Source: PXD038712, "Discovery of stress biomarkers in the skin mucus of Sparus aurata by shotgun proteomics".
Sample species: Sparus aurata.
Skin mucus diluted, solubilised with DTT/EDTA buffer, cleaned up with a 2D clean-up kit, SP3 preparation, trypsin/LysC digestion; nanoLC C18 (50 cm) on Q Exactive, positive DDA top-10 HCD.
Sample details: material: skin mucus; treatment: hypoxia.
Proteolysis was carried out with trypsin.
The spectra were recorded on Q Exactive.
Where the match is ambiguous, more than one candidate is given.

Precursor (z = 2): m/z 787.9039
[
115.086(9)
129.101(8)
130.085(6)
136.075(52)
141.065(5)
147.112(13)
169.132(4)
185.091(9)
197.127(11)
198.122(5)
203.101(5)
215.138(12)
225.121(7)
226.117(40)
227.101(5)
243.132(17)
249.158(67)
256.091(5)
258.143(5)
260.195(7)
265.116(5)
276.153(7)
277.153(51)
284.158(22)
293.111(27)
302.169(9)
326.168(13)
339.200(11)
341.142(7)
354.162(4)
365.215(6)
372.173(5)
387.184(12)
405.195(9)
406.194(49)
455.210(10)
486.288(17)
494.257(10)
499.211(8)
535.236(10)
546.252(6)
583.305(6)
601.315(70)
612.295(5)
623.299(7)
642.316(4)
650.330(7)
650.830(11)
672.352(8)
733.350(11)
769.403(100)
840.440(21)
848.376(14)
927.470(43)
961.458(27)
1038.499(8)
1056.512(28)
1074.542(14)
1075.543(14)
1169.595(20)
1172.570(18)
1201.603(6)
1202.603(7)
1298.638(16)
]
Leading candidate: IYELESAPAPVEEK (0.99)
Modified residues: none
Formula: C71H111N15O25
Calculated mass: 1573.7876 Da
Precursor error: +3.6 ppm
Bond coverage: 11 of 13
Taxon: Sparus aurata
Precursor neutral mass: 1573.793 Da
Residues whose order the peaks leave open: I1-Y2, P10-V11
Fragment matches:
y1-H2O	129.101
y1-NH3	130.085
Y immonium	136.075
y1	147.112
internal PV-CO	169.132
internal PV	197.127
internal EL-CO	215.138
internal EL-H2O	225.121
internal EL	243.132
a2	249.158
y2-H2O	258.143
internal YE-CO	265.116
y2	276.153
b2	277.153
internal YE	293.111
internal PVE	326.168
internal ELE-H2O	354.162
internal PAPV	365.215
internal ELE	372.173
y3-H2O	387.184
y3	405.195
b3	406.194
internal PVEE	455.210
internal PAPVE	494.257
internal YELE	535.236
y5-H2O	583.305
y5	601.315
internal PAPVEE	623.299
y6	672.352
y7	769.403
y8	840.440
y9	927.470
y10-H2O	1038.499
y10	1056.512
y11	1169.595
y12	1298.638
Another precursor seems to contribute: ASDPQILDSC[+57.0215]PEIK (2+), giving y2 260.195, y4 486.288, b5 499.211, b6 612.295, y6 733.350, y7 848.376, y8 961.458, y9 1074.542, y10 1202.603